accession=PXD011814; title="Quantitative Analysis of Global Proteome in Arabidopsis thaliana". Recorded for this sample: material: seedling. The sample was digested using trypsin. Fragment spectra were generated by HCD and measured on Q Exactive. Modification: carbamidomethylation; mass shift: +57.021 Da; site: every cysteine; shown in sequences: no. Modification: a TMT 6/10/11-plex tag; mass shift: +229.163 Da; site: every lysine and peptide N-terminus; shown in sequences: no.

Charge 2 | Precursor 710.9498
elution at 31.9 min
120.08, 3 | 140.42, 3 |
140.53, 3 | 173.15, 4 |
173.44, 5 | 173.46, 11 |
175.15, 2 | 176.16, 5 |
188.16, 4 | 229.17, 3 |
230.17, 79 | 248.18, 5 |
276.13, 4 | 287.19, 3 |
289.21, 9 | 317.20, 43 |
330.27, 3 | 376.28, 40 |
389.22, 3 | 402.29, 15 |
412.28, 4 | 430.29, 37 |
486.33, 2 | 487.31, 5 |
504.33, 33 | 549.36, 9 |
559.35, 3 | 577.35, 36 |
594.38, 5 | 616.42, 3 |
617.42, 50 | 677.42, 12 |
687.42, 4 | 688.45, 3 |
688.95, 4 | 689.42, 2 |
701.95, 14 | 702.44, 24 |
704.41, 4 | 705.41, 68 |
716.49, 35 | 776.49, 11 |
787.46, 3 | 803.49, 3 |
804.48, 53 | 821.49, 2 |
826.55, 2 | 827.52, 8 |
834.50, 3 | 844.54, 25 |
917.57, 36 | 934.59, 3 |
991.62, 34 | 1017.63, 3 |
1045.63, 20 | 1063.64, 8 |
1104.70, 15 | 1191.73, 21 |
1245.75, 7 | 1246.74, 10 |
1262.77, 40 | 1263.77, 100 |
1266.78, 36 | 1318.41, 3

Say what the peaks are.
imm F = 120.08, whole tag = 230.17, int. FQ = 276.13, a1 = 289.21, b1 = 317.20, y1 = 376.28, int. LFQ = 389.22, a2 = 402.29, b2-H2O = 412.28, b2 = 430.29, y2-H2O = 486.33, y2-NH3 = 487.31, y2 = 504.33, a3 = 549.36, b3 = 577.35, y3 = 617.42, a4 = 677.42, parent-H2O^2 = 701.95, parent-NH3^2 = 702.44, b4 = 705.41, y4 = 716.49, a5 = 776.49, b5-NH3 = 787.46, b5 = 804.48, y5-NH3 = 827.52, y5 = 844.54, b6 = 917.57, y6 = 991.62, a7 = 1017.63, b7 = 1045.63, y7 = 1104.70

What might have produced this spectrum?
SLFQVLQK, firm

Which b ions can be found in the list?
b1, b2, b3, b4, b5, b6 and b7.

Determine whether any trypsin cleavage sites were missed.
The peptide contains none.

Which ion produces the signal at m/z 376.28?
m/z 376.28 is assigned as y1, that is, the last residue (K), charge 1+.

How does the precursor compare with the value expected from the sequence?
m/z (calc) = 710.9500; error = -0.3 ppm.